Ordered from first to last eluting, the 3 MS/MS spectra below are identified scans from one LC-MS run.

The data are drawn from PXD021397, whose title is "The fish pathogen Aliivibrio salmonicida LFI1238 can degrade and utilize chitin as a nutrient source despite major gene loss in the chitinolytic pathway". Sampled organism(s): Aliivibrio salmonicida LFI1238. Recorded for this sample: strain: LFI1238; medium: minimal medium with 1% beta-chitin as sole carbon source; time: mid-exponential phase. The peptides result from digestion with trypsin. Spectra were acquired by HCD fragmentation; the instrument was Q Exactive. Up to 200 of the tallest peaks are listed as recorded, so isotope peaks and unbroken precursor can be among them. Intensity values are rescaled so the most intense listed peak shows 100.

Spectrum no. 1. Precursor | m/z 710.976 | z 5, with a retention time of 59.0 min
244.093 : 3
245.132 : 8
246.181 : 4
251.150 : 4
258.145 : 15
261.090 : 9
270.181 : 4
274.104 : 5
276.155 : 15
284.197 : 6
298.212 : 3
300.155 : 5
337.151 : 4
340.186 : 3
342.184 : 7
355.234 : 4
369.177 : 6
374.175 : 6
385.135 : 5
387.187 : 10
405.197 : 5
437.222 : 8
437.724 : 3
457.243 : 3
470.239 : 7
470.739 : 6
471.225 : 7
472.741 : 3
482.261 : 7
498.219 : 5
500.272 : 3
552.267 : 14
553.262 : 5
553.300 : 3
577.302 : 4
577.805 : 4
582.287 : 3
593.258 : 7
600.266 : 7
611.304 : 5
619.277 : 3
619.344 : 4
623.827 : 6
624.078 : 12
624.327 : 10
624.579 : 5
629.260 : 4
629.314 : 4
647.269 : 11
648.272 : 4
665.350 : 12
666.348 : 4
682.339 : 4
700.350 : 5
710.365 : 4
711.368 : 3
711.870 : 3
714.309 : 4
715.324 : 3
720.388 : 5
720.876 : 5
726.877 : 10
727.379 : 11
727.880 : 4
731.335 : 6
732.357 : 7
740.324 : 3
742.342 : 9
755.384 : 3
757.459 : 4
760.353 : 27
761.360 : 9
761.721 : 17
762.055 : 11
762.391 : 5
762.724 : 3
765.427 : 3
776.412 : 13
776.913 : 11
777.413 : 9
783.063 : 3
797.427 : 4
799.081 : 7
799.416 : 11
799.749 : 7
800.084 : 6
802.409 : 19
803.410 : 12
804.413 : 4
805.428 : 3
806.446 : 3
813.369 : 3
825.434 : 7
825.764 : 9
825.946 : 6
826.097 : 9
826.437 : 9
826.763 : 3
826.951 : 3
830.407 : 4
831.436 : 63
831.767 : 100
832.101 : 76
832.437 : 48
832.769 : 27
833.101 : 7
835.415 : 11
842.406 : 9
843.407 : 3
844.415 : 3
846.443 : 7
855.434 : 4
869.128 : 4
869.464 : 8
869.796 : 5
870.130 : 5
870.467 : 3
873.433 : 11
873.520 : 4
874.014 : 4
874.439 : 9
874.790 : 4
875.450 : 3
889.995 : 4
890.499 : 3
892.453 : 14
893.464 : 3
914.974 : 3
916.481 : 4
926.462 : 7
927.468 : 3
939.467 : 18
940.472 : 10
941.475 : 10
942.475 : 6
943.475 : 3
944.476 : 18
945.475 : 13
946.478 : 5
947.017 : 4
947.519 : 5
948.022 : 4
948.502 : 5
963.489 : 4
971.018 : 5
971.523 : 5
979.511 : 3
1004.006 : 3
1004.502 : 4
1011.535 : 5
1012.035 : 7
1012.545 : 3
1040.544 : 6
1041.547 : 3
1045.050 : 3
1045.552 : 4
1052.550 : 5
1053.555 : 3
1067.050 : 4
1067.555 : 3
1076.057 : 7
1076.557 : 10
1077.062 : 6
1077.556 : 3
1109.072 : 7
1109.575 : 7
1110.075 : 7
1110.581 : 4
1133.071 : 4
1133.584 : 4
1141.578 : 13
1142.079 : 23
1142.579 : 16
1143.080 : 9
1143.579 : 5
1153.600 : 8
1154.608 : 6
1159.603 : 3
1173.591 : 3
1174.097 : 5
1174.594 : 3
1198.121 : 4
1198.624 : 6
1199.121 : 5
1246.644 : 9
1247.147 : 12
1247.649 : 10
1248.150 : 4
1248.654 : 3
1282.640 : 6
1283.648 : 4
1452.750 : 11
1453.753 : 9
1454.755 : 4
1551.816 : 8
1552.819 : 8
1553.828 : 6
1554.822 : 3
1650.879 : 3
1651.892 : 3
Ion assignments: 276.16 [y2]; 405.20 [y3]; 552.27 [y4]; 665.35 [y5]; 802.41 [y6]; 939.47 [y7]; 470.24 [y7(2+)]; 1052.55 [y8]; 1153.60 [y9]; 577.30 [y9(2+)]; 1282.64 [y10]; 1452.75 [y12]; 726.88 [y12(2+)]; 1551.82 [y13]; 776.41 [y13(2+)]; 1650.88 [y14]; 825.95 [y14(2+)]; 890.00 [y15(2+)]; 947.02 [y16(2+)]; 1011.54 [y17(2+)]; 1076.06 [y18(2+)]; 1141.58 [y19(2+)]; 1198.12 [y20(2+)]; 799.08 [y20(3+)]; 1246.64 [y21(2+)]; 831.44 [y21(3+)]; 869.13 [y22(3+)]; 245.13 [b2]; 374.18 [b3]; 647.27 [b6]; 760.35 [b7]; 873.43 [b8]; 944.48 [b9]; 916.48 [b25(3+)]; 258.15 [y2-H2O]; 387.19 [y3-H2O]; 1067.05 [y18-H2O(2+)]; 1133.07 [y19-NH3(2+)]; 629.26 [b6-H2O]; 742.34 [b7-H2O]; 855.43 [b8-H2O]; 926.46 [b9-H2O]; 1040.54 [b19-NH3(2+)]; 619.28 [a6]; 732.36 [a7]; 244.09 [int. EN]; 251.15 [int. LH]; 261.09 [int. ME]; 270.18 [int. VGL]; 274.10 [int. SEG]; 284.20 [int. GIL]; 298.21 [int. ILA]; 300.16 [int. EGI]; 342.18 [int. PLM]; 355.23 [int. GILA]; 471.23 [int. PLME]; 600.27 [int. PLMEE]; 714.31 [int. PLMEEN]; 470.74 [y7(2+) 13C]; 577.81 [y9(2+) 13C]; 648.27 [b6 13C]; 666.35 [y5 13C]; 727.38 [y12(2+) 13C]; 727.88 [y12(2+) 13C2]; 761.36 [b7 13C]; 776.91 [y13(2+) 13C]; 777.41 [y13(2+) 13C2]; 799.42 [y20(3+) 13C]; 799.75 [y20(3+) 13C2]; 800.08 [y20(3+) 13C3]; 803.41 [y6 13C]; 804.41 [y6 13C2]; 831.77 [y21(3+) 13C]; 832.10 [y21(3+) 13C2]; 832.44 [y21(3+) 13C3]; 869.46 [y22(3+) 13C]; 869.80 [y22(3+) 13C2]; 870.13 [y22(3+) 13C3]; 874.44 [b8 13C]; 875.45 [b8 13C2]; 890.50 [y15(2+) 13C]; 927.47 [b9-H2O 13C]; 940.47 [y7 13C]; 941.48 [y7 13C2]; 942.48 [y7 13C3]; 945.48 [b9 13C]; 946.48 [b9 13C2]; 947.52 [y16(2+) 13C]; 948.02 [y16(2+) 13C2]; 1012.04 [y17(2+) 13C]; 1012.55 [y17(2+) 13C2]; 1053.56 [y8 13C]; 1067.56 [y18-H2O(2+) 13C]; 1076.56 [y18(2+) 13C]; 1077.06 [y18(2+) 13C2]; 1077.56 [y18(2+) 13C3]; 1142.08 [y19(2+) 13C]; 1142.58 [y19(2+) 13C2]; 1143.08 [y19(2+) 13C3]; 1154.61 [y9 13C]; 1198.62 [y20(2+) 13C]; 1199.12 [y20(2+) 13C2]; 1247.15 [y21(2+) 13C]; 1247.65 [y21(2+) 13C2]; 1248.15 [y21(2+) 13C3]; 1283.65 [y10 13C]; 1453.75 [y12 13C]; 1454.76 [y12 13C2]; 1552.82 [y13 13C]; 1553.83 [y13 13C2]; 1554.82 [y13 13C3]; 1651.89 [y14 13C]
Sequence: LMESEGILAIPLMEENKVVGLETLHHLFEEK isolated at M+2
Estimated confidence: 99%
Alternative assignments: -

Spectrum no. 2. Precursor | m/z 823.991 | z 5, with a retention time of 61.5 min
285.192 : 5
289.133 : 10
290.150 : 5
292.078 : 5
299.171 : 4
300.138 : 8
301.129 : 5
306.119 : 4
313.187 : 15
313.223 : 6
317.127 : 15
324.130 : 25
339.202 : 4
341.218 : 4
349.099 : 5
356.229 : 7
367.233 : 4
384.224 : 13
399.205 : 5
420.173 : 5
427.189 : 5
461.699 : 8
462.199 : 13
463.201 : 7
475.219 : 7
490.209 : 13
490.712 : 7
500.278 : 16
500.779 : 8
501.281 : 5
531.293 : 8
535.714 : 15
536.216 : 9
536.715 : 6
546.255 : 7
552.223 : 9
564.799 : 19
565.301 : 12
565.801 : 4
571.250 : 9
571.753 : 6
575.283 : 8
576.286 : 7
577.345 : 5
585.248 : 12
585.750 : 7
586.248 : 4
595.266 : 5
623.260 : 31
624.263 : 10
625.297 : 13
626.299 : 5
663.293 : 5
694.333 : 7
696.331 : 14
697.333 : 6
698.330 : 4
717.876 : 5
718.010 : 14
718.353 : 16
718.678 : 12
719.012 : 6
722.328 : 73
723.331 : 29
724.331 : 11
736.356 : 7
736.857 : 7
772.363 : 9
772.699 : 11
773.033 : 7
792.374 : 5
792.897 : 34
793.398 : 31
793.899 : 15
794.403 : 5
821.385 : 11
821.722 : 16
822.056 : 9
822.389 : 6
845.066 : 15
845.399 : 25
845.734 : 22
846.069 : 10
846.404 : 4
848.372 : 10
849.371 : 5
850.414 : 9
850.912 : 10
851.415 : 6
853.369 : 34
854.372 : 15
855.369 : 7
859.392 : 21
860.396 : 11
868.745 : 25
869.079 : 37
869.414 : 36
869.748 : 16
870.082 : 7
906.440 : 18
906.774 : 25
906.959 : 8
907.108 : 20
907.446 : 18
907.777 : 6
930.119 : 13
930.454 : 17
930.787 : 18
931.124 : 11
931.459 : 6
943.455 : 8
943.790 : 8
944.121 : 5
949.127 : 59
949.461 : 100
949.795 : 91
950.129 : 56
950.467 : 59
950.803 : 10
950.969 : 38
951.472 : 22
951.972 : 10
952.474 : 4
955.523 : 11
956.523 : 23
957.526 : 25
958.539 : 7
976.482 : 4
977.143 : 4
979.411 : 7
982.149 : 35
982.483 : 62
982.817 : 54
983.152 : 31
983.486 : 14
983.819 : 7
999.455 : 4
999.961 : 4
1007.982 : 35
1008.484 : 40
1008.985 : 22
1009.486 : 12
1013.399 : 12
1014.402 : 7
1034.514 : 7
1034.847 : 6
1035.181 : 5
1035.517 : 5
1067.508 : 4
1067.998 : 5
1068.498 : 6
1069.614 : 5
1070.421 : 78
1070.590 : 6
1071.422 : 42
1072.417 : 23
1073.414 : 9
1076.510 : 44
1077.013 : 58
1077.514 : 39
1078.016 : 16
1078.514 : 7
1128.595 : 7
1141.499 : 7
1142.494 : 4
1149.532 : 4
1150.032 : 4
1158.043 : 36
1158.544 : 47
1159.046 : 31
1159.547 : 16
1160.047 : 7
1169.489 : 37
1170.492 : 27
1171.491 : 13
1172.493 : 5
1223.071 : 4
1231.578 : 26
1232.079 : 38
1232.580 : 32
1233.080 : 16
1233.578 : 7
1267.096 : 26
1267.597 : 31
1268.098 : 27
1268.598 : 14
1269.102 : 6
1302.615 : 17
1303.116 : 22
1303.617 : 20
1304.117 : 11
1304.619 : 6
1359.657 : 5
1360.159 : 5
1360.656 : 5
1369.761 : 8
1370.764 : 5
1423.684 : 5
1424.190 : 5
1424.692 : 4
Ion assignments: 577.35 [y5]; 500.28 [y8(2+)]; 1128.60 [y9]; 564.80 [y9(2+)]; 736.36 [y12(2+)]; 792.90 [y13(2+)]; 850.41 [y14(2+)]; 906.96 [y15(2+)]; 1007.98 [y17(2+)]; 1076.51 [y18(2+)]; 718.01 [y18(3+)]; 1158.04 [y19(2+)]; 772.36 [y19(3+)]; 1231.58 [y20(2+)]; 821.39 [y20(3+)]; 1267.10 [y21(2+)]; 845.07 [y21(3+)]; 1302.62 [y22(2+)]; 868.75 [y22(3+)]; 906.44 [y23(3+)]; 930.12 [y24(3+)]; 949.13 [y25(3+)]; 982.15 [y26(3+)]; 324.13 [b3]; 552.22 [b5]; 623.26 [b6]; 722.33 [b7]; 853.37 [b8]; 427.19 [b8(2+)]; 1013.40 [b9]; 1070.42 [b10]; 535.71 [b10(2+)]; 1169.49 [b11]; 585.25 [b11(2+)]; 663.29 [b13(2+)]; 1067.51 [y18-H2O(2+)]; 1149.53 [y19-NH3(2+)]; 1223.07 [y20-NH3(2+)]; 306.12 [b3-H2O]; 595.27 [a6]; 694.33 [a7]; 1141.50 [a11]; 290.15 [int. AAF]; 292.08 [int. MC(cam)]; 300.14 [int. PMA]; 301.13 [int. YH]; 313.19 [int. GVVG]; 317.13 [int. C(cam)GV]; 341.22 [int. VGAL]; 349.10 [int. MC(cam)G]; 399.21 [int. PMAV]; 500.78 [y8(2+) 13C]; 501.28 [y8(2+) 13C2]; 536.22 [b10(2+) 13C]; 536.72 [b10(2+) 13C2]; 565.30 [y9(2+) 13C]; 565.80 [y9(2+) 13C2]; 585.75 [b11(2+) 13C]; 586.25 [b11(2+) 13C2]; 624.26 [b6 13C]; 723.33 [b7 13C]; 724.33 [b7 13C2]; 736.86 [y12(2+) 13C]; 772.70 [y19(3+) 13C]; 773.03 [y19(3+) 13C2]; 793.40 [y13(2+) 13C]; 793.90 [y13(2+) 13C2]; 794.40 [y13(2+) 13C3]; 821.72 [y20(3+) 13C]; 822.06 [y20(3+) 13C2]; 822.39 [y20(3+) 13C3]; 845.40 [y21(3+) 13C]; 845.73 [y21(3+) 13C2]; 846.07 [y21(3+) 13C3]; 850.91 [y14(2+) 13C]; 851.42 [y14(2+) 13C2]; 854.37 [b8 13C]; 855.37 [b8 13C2]; 869.08 [y22(3+) 13C]; 869.41 [y22(3+) 13C2]; 869.75 [y22(3+) 13C3]; 906.77 [y23(3+) 13C]; 907.11 [y23(3+) 13C2]; 907.45 [y23(3+) 13C3]; 930.45 [y24(3+) 13C]; 930.79 [y24(3+) 13C2]; 931.12 [y24(3+) 13C3]; 949.46 [y25(3+) 13C]; 949.80 [y25(3+) 13C2]; 950.13 [y25(3+) 13C3]; 982.48 [y26(3+) 13C]; 982.82 [y26(3+) 13C2]; 983.15 [y26(3+) 13C3]; 1008.48 [y17(2+) 13C]; 1008.99 [y17(2+) 13C2]; 1009.49 [y17(2+) 13C3]; 1014.40 [b9 13C]; 1071.42 [b10 13C]; 1072.42 [b10 13C2]; 1073.41 [b10 13C3]; 1077.01 [y18(2+) 13C]; 1077.51 [y18(2+) 13C2]; 1078.02 [y18(2+) 13C3]; 1142.49 [a11 13C]; 1150.03 [y19-NH3(2+) 13C]; 1158.54 [y19(2+) 13C]; 1159.05 [y19(2+) 13C2]; 1159.55 [y19(2+) 13C3]; 1170.49 [b11 13C]; 1171.49 [b11 13C2]; 1172.49 [b11 13C3]; 1232.08 [y20(2+) 13C]; 1232.58 [y20(2+) 13C2]; 1233.08 [y20(2+) 13C3]; 1267.60 [y21(2+) 13C]; 1268.10 [y21(2+) 13C2]; 1268.60 [y21(2+) 13C3]; 1303.12 [y22(2+) 13C]; 1303.62 [y22(2+) 13C2]; 1304.12 [y22(2+) 13C3]
Sequence: DAHPMAVMC(cam)GVVGALAAFYHDSLDINNDEHREIAAFR isolated at M+3
Estimated confidence: 99%
Alternative assignments: -

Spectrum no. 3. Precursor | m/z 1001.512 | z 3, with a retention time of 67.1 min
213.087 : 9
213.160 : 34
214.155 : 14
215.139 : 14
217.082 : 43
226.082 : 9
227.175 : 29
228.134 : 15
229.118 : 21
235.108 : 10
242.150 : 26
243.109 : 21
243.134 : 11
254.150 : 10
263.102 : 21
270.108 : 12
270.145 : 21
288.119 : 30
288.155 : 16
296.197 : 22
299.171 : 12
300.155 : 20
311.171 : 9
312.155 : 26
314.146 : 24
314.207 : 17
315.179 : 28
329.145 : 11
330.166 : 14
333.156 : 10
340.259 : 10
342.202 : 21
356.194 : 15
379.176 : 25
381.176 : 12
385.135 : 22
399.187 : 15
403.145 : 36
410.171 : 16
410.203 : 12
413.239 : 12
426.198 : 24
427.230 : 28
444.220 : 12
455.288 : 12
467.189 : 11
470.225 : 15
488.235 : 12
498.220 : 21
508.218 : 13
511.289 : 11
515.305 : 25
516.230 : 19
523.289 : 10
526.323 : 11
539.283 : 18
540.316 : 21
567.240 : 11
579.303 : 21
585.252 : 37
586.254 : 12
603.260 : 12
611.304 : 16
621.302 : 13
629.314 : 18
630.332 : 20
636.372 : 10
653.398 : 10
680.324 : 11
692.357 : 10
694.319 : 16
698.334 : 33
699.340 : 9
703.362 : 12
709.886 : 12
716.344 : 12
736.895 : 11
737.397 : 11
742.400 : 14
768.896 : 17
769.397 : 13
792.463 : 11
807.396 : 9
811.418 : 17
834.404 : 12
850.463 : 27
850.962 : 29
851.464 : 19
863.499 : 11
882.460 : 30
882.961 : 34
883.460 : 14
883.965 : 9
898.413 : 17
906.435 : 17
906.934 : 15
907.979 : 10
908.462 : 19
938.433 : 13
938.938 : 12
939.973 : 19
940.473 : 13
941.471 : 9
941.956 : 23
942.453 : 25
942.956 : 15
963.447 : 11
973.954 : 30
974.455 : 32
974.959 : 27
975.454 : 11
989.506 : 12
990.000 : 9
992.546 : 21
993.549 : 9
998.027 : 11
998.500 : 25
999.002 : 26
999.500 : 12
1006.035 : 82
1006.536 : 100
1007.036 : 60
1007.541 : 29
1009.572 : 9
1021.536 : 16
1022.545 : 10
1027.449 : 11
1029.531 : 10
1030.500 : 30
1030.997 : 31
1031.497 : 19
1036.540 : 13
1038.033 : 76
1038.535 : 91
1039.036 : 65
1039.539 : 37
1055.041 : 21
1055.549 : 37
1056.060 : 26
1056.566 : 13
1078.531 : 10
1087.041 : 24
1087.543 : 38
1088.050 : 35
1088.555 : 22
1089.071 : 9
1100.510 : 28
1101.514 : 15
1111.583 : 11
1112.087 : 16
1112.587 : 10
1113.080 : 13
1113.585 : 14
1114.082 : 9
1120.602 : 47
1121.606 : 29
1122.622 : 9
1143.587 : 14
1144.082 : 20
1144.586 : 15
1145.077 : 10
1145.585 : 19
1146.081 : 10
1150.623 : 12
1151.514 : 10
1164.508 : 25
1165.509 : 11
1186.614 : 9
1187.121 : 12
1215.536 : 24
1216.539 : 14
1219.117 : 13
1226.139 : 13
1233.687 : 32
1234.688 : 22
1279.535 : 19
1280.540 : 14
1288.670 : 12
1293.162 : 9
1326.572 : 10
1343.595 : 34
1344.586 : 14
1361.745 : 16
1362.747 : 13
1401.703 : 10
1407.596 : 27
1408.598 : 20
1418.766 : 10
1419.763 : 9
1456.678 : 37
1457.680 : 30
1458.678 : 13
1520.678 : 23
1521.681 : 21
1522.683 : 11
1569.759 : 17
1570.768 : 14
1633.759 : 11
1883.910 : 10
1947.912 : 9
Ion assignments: 379.18 [y3]; 508.22 [y4]; 621.30 [y5]; 898.41 [y7]; 1027.45 [y8]; 1164.51 [y9]; 1279.54 [y10]; 1407.60 [y11]; 1520.68 [y12]; 1633.76 [y13]; 938.43 [y15(2+)]; 973.95 [y16(2+)]; 1030.50 [y17(2+)]; 1087.04 [y18(2+)]; 1143.59 [y19(2+)]; 1293.16 [y22(2+)]; 288.16 [b3]; 488.24 [b5]; 603.26 [b6]; 716.34 [b7]; 315.18 [y3-CH4SO]; 444.22 [y4-CH4SO]; 834.40 [y7-CH4SO]; 963.45 [y8-CH4SO]; 1100.51 [y9-CH4SO]; 1215.54 [y10-CH4SO]; 1343.60 [y11-CH4SO]; 1456.68 [y12-CH4SO]; 1569.76 [y13-CH4SO]; 906.44 [y15-CH4SO(2+)]; 941.96 [y16-CH4SO(2+)]; 998.50 [y17-CH4SO(2+)]; 1055.04 [y18-CH4SO(2+)]; 1078.53 [y18-NH3(2+)]; 1111.58 [y19-CH4SO(2+)]; 270.15 [b3-H2O]; 399.19 [b4-H2O]; 470.23 [b5-H2O]; 585.25 [b6-H2O]; 698.33 [b7-H2O]; 811.42 [b8-H2O]; 270.11 [int. SEA-H2O]; 288.12 [int. SEA]; 299.17 [int. IAN]; 300.16 [int. ADL]; 312.16 [int. ISE-H2O]; 314.15 [int. ANQ]; 330.17 [int. ISE]; 340.26 [int. LLL]; 342.20 [int. DLL]; 356.19 [int. NQI]; 403.15 [int. SEAD]; 413.24 [int. ADLL]; 427.23 [int. IANQ]; 455.29 [int. DLLL]; 586.25 [b6-H2O 13C]; 699.34 [b7-H2O 13C]; 906.93 [y15-CH4SO(2+) 13C]; 938.94 [y15(2+) 13C]; 942.45 [y16-CH4SO(2+) 13C]; 942.96 [y16-CH4SO(2+) 13C2]; 974.46 [y16(2+) 13C]; 974.96 [y16(2+) 13C2]; 975.45 [y16(2+) 13C3]; 999.00 [y17-CH4SO(2+) 13C]; 999.50 [y17-CH4SO(2+) 13C2]; 1031.00 [y17(2+) 13C]; 1031.50 [y17(2+) 13C2]; 1055.55 [y18-CH4SO(2+) 13C]; 1087.54 [y18(2+) 13C]; 1088.05 [y18(2+) 13C2]; 1088.56 [y18(2+) 13C3]; 1101.51 [y9-CH4SO 13C]; 1112.09 [y19-CH4SO(2+) 13C]; 1112.59 [y19-CH4SO(2+) 13C2]; 1113.08 [y19-CH4SO(2+) 13C3]; 1144.08 [y19(2+) 13C]; 1144.59 [y19(2+) 13C2]; 1165.51 [y9 13C]; 1216.54 [y10-CH4SO 13C]; 1280.54 [y10 13C]; 1408.60 [y11 13C]; 1457.68 [y12-CH4SO 13C]; 1458.68 [y12-CH4SO 13C2]; 1521.68 [y12 13C]; 1522.68 [y12 13C2]; 1570.77 [y13-CH4SO 13C]
Sequence: SISEADLLLIANQIIQDHENYLEGM(ox)R isolated at M+1
Estimated confidence: 90%
Alternative assignments: -